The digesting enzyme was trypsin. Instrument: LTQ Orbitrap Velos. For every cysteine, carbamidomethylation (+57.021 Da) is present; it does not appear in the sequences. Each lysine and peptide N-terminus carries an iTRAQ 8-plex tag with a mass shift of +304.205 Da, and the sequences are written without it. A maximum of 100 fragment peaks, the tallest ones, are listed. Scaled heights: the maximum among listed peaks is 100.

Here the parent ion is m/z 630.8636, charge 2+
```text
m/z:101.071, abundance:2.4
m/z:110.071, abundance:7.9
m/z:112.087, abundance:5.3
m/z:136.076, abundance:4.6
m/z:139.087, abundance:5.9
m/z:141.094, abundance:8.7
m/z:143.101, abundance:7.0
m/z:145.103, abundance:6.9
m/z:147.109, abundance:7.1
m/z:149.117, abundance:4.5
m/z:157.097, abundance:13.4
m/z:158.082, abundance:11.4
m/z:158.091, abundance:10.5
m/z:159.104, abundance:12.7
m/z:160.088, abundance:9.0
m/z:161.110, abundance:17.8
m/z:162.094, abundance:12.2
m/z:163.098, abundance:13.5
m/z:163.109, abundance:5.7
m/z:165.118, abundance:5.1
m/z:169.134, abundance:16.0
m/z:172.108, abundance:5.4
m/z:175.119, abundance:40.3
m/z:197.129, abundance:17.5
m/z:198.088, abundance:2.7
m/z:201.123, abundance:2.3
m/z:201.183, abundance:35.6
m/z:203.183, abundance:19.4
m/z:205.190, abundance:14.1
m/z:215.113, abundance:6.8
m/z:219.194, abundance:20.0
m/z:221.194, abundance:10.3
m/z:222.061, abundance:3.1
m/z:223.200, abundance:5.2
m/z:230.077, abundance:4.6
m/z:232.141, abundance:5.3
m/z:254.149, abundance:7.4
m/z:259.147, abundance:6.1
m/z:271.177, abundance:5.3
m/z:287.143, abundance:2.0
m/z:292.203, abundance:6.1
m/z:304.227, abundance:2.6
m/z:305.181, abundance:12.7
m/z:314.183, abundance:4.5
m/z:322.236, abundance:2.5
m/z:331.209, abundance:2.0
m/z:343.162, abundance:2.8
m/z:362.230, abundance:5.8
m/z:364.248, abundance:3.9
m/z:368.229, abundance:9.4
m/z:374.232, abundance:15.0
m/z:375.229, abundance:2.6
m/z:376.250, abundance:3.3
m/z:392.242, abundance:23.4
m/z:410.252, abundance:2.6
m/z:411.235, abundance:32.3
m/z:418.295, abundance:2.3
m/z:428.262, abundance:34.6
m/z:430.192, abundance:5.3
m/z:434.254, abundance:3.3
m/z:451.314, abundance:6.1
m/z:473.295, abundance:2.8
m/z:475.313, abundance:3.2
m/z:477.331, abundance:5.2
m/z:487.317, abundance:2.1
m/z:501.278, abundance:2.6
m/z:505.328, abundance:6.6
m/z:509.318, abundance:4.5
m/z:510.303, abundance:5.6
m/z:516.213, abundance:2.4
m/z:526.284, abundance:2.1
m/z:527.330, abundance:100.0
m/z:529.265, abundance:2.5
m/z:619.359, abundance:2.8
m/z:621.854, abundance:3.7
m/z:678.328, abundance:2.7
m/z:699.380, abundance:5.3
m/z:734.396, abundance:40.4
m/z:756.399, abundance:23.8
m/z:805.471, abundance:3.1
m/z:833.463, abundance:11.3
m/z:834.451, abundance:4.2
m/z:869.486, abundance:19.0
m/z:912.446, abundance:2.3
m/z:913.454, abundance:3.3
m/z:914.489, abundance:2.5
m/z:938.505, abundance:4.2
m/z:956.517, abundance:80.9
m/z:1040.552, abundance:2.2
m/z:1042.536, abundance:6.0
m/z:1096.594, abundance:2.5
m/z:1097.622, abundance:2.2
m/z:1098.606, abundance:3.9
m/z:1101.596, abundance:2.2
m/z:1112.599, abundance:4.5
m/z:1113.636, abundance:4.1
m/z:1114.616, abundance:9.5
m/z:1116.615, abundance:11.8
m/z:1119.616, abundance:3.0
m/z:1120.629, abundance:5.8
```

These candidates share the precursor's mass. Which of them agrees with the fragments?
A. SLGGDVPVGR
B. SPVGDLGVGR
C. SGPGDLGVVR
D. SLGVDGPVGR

A, SLGGDVPVGR.

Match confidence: near certain
Matched peaks:
112.09 immonium R-NH3
158.09 y1-NH3
175.12 y1
215.11 y2-NH3
230.08 GGD internal
232.14 y2
254.15 PVG internal
314.18 y3-NH3
331.21 y3
343.16 LGGD internal
364.25 a1
392.24 b1
410.25 y4-H2O
411.24 y4-NH3
428.26 y4
477.33 a2
487.32 b2-H2O
505.33 b2
510.30 y5-NH3
527.33 y5
621.85 parent-H2O(2+)
699.38 y7
734.40 b5
756.40 y8
805.47 a6
833.46 b6
869.49 y9